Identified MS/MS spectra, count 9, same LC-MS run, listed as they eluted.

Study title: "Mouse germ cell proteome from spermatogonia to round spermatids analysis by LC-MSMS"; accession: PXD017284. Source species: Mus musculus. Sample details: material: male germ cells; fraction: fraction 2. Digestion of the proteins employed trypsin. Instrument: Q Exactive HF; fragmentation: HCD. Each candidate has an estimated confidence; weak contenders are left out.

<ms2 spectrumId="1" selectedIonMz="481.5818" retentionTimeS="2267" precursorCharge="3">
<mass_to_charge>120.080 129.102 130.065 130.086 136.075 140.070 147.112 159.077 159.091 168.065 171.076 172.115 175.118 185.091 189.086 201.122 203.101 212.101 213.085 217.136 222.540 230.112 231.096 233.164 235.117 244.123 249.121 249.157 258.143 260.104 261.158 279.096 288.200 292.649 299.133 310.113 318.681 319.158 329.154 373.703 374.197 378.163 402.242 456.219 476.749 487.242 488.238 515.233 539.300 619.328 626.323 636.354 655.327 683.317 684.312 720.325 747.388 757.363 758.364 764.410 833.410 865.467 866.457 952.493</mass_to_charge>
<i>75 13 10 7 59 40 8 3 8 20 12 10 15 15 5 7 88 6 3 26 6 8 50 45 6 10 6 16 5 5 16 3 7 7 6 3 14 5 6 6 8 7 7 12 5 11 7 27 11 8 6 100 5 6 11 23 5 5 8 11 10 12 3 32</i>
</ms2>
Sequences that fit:
- TEFLSTQPHNLR - 0.99
Calculated mass: 1441.7314 Da
Precursor error: -5.4 ppm
Share of listed intensity explained: 56%
Backbone bonds with an ion: 10 of 11
Stretches of unproven order: T1-E2
Assignments: 175.12 -> y1+; 288.20 -> y2+; 402.24 -> y3+; 539.30 -> y4+; 636.35 -> y5+; 318.68 -> y5++; 764.41 -> y6+; 865.47 -> y7+; 952.49 -> y8+; 476.75 -> y8++; 231.10 -> b2+; 378.16 -> b3+; 619.33 -> y5-NH3+; 747.39 -> y6-NH3+; 374.20 -> y6-NH3++; 213.09 -> b2-H2O+; 203.10 -> a2+; 171.08 -> int(ST-H2O); 189.09 -> int(ST); 201.12 -> int(LS); 212.10 -> int(TQ-H2O); 230.11 -> int(TQ); 233.16 -> int(FL-CO); 235.12 -> int(PH); 261.16 -> int(FL); 120.08 -> imm(F)

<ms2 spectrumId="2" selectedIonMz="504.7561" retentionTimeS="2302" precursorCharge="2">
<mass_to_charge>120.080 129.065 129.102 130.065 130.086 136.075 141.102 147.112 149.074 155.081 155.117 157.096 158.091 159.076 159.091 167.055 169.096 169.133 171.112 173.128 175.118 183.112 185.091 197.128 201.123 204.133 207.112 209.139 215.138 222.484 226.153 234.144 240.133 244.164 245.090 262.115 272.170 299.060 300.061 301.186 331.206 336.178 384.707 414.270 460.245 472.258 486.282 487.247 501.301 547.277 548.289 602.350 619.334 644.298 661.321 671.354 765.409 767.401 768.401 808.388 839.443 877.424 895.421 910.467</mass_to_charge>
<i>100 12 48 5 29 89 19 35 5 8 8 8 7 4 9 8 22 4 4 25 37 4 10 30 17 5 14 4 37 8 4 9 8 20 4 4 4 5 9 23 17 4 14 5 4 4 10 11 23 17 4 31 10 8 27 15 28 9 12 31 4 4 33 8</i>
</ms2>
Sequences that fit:
- LSFNSEGVR - 0.99
Calculated mass: 1007.5036 Da
Precursor error: -5.9 ppm
Share of listed intensity explained: 32%
Backbone bonds with an ion: 7 of 8
Stretches of unproven order: G7-V8
Assignments: 175.12 -> y1+; 331.21 -> y3+; 460.25 -> y4+; 547.28 -> y5+; 661.32 -> y6+; 808.39 -> y7+; 895.42 -> y8+; 201.12 -> b2+; 158.09 -> y1-NH3+; 644.30 -> y6-NH3+; 877.42 -> y8-H2O+; 183.11 -> b2-H2O+; 173.13 -> a2+; 120.08 -> imm(F)

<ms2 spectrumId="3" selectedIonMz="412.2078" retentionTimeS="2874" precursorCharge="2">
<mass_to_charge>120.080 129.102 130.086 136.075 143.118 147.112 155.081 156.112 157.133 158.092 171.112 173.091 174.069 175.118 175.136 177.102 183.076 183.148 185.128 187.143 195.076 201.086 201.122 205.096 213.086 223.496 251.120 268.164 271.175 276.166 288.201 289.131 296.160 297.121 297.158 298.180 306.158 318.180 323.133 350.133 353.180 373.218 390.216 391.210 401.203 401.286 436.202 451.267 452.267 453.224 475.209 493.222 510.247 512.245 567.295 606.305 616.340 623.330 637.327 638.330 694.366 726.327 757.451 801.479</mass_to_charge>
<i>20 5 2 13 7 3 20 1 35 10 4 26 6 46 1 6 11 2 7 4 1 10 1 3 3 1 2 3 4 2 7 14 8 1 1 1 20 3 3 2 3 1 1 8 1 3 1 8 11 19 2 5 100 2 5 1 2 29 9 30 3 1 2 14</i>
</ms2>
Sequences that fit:
- EALGFMR - 0.99
Calculated mass: 822.4058 Da
Precursor error: -5.8 ppm
Share of listed intensity explained: 67%
Backbone bonds with an ion: 6 of 6
Stretches of unproven order: none
Assignments: 175.12 -> y1+; 306.16 -> y2+; 453.22 -> y3+; 510.25 -> y4+; 623.33 -> y5+; 694.37 -> y6+; 201.09 -> b2+; 158.09 -> y1-NH3+; 289.13 -> y2-NH3+; 436.20 -> y3-NH3+; 493.22 -> y4-NH3+; 606.31 -> y5-NH3+; 183.08 -> b2-H2O+; 296.16 -> b3-H2O+; 353.18 -> b4-H2O+; 173.09 -> a2+; 143.12 -> int(LG-CO); 157.13 -> int(AL-CO); 171.11 -> int(LG); 177.10 -> int(GF-CO); 185.13 -> int(AL); 205.10 -> int(GF); 318.18 -> int(LGF); 120.08 -> imm(F)

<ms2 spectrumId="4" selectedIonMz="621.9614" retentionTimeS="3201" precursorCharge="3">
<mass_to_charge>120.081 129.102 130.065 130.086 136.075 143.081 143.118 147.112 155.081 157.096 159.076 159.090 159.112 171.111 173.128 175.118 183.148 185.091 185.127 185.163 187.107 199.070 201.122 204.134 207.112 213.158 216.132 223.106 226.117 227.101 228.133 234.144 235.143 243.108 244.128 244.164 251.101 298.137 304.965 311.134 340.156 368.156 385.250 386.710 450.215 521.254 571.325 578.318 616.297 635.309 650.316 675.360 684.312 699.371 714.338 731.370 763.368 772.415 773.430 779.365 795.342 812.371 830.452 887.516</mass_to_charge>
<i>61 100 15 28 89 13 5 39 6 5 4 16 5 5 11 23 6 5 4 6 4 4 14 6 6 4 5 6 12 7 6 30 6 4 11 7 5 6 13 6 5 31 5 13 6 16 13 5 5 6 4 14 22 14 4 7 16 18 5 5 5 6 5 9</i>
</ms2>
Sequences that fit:
- KDSLYKDAMQYASESK - 0.90
Calculated mass: 1862.8720 Da
Precursor error: -5.2 ppm
Share of listed intensity explained: 44%
Backbone bonds with an ion: 7 of 15
Stretches of unproven order: K1-D2, S3-M9, S13-E14
Assignments: 147.11 -> y1+; 234.14 -> y2+; 450.22 -> y4+; 521.25 -> y5+; 684.31 -> y6+; 812.37 -> y7+; 244.13 -> b2+; 129.10 -> y1-H2O+; 130.09 -> y1-NH3+; 795.34 -> y7-NH3+; 226.12 -> b2-H2O+; 227.10 -> b2-NH3+; 216.13 -> a2+; 136.08 -> imm(Y)

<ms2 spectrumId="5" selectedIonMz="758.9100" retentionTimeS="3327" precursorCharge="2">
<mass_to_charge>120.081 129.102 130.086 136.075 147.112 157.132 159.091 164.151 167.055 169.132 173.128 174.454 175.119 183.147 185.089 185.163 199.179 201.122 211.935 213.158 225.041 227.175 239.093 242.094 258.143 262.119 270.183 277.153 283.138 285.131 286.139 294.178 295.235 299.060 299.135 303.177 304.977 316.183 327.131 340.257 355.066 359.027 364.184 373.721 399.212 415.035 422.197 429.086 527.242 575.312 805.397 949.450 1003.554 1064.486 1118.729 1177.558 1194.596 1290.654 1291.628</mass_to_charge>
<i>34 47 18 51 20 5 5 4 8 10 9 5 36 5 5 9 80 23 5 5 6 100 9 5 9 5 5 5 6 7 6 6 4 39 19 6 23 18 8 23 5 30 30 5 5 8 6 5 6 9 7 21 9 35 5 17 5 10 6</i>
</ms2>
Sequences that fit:
- ILLLDGSTEGSGVQK - 0.99
Calculated mass: 1515.8144 Da
Precursor error: -5.9 ppm
Share of listed intensity explained: 44%
Backbone bonds with an ion: 7 of 14
Stretches of unproven order: G6-S7, T8-E9, G10-Q14
Assignments: 147.11 -> y1+; 575.31 -> y6+; 805.40 -> y8+; 949.45 -> y10+; 1064.49 -> y11+; 1177.56 -> y12+; 1290.65 -> y13+; 227.18 -> b2+; 340.26 -> b3+; 129.10 -> y1-H2O+; 130.09 -> y1-NH3+; 258.14 -> y2-NH3+; 199.18 -> a2+; 286.14 -> int(LDG)

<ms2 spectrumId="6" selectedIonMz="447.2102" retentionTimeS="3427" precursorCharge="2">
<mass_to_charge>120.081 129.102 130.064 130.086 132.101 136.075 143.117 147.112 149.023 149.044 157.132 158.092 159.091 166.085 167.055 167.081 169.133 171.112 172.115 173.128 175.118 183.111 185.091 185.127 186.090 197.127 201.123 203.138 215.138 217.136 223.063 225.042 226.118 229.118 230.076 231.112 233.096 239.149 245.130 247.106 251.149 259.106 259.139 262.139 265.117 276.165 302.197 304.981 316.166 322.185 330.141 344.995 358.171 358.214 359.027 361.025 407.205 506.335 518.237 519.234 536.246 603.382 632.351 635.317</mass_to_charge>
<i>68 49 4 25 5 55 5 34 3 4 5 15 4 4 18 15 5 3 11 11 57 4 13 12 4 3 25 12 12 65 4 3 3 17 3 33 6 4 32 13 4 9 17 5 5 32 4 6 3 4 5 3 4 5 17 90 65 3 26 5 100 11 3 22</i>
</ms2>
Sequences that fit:
- (-17.03)-QFVEMTR - 0.99
Calculated mass: 892.4113 Da
Precursor error: -6.1 ppm
Share of listed intensity explained: 40%
Backbone bonds with an ion: 5 of 6
Stretches of unproven order: Q1-F2
Assignments: 175.12 -> y1+; 276.17 -> y2+; 407.21 -> y3+; 536.25 -> y4+; 635.32 -> y5+; 259.11 -> b2+; 358.17 -> b3+; 158.09 -> y1-NH3+; 259.14 -> y2-NH3+; 518.24 -> y4-H2O+; 231.11 -> a2+; 120.08 -> imm(F)

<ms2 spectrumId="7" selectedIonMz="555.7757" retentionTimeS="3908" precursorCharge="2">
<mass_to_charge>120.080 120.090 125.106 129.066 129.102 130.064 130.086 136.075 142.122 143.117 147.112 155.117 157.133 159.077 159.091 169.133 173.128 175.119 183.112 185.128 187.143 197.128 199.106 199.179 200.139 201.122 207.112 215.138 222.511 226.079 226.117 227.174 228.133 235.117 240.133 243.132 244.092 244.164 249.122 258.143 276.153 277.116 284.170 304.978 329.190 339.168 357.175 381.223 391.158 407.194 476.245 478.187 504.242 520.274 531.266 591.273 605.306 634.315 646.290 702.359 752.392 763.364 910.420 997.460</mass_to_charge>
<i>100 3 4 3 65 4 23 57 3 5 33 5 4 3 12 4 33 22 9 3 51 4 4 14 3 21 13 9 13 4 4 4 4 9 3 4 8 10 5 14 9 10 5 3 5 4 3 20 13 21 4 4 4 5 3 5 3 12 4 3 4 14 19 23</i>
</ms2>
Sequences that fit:
- LSFENIMEK - 0.99
Calculated mass: 1109.5427 Da
Precursor error: -5.3 ppm
Share of listed intensity explained: 58%
Backbone bonds with an ion: 8 of 8
Stretches of unproven order: none
Assignments: 147.11 -> y1+; 276.15 -> y2+; 407.19 -> y3+; 520.27 -> y4+; 634.32 -> y5+; 763.36 -> y6+; 910.42 -> y7+; 997.46 -> y8+; 201.12 -> b2+; 591.27 -> b5+; 129.10 -> y1-H2O+; 130.09 -> y1-NH3+; 258.14 -> y2-H2O+; 183.11 -> b2-H2O+; 173.13 -> a2+; 200.14 -> int(NI-CO); 226.08 -> int(EN-H2O); 228.13 -> int(NI); 244.09 -> int(EN); 249.12 -> int(FE-CO); 277.12 -> int(FE); 357.18 -> int(ENI); 391.16 -> int(FEN); 478.19 -> int(SFEN); 504.24 -> int(FENI); 120.08 -> imm(F)

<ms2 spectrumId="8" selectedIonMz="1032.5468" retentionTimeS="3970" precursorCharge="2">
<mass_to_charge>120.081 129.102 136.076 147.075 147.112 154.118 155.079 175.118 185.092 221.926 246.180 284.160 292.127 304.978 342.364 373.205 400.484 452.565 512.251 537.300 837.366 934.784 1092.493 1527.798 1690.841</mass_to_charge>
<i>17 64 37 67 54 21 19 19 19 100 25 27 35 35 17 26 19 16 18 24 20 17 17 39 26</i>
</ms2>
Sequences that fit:
- STLAAVTEERDQLLYQVK - 0.90
Calculated mass: 2063.0899 Da
Precursor error: -5.2 ppm
Share of listed intensity explained: 41%
Backbone bonds with an ion: 5 of 17
Stretches of unproven order: S1-A4, A5-L14
Assignments: 147.11 -> y1+; 246.18 -> y2+; 537.30 -> y4+; 373.21 -> b4+; 1527.80 -> b14+; 1690.84 -> b15+; 129.10 -> y1-H2O+; 284.16 -> b3-H2O+; 136.08 -> imm(Y)

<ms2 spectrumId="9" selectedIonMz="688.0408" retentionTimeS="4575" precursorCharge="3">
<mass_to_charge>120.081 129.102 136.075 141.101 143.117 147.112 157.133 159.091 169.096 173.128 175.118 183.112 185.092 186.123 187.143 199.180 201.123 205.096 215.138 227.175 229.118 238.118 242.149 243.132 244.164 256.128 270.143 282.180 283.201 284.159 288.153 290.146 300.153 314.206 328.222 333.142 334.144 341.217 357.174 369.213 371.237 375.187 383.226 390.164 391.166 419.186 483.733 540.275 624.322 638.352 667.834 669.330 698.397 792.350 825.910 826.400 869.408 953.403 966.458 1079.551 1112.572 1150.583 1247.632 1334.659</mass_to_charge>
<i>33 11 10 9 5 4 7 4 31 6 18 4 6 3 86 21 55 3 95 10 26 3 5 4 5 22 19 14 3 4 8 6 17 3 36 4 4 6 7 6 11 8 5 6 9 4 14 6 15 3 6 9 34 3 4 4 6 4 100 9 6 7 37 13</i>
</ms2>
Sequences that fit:
- TLLISSLSPALPAEHLEDR - 0.99
Calculated mass: 2061.1106 Da
Precursor error: -4.9 ppm
Share of listed intensity explained: 73%
Backbone bonds with an ion: 12 of 18
Stretches of unproven order: T1-L2, I4-L7, A13-E14, H15-L16
Assignments: 175.12 -> y1+; 290.15 -> y2+; 419.19 -> y3+; 669.33 -> y5+; 869.41 -> y7+; 966.46 -> y8+; 483.73 -> y8++; 1079.55 -> y9+; 540.28 -> y9++; 1150.58 -> y10+; 1247.63 -> y11+; 624.32 -> y11++; 1334.66 -> y12+; 667.83 -> y12++; 215.14 -> b2+; 328.22 -> b3+; 187.14 -> a2+; 141.10 -> int(PA-CO); 169.10 -> int(PA); 173.13 -> int(IS-CO); 183.11 -> int(IS-H2O); 185.09 -> int(SP); 199.18 -> int(LL-CO); 201.12 -> int(IS); 227.18 -> int(LL); 238.12 -> int(SPA-H2O); 243.13 -> int(LE); 256.13 -> int(SPA); 270.14 -> int(ISS-H2O); 282.18 -> int(PAL); 288.15 -> int(ISS); 314.21 -> int(LIS); 369.21 -> int(LSPA); 375.19 -> int(SSLS)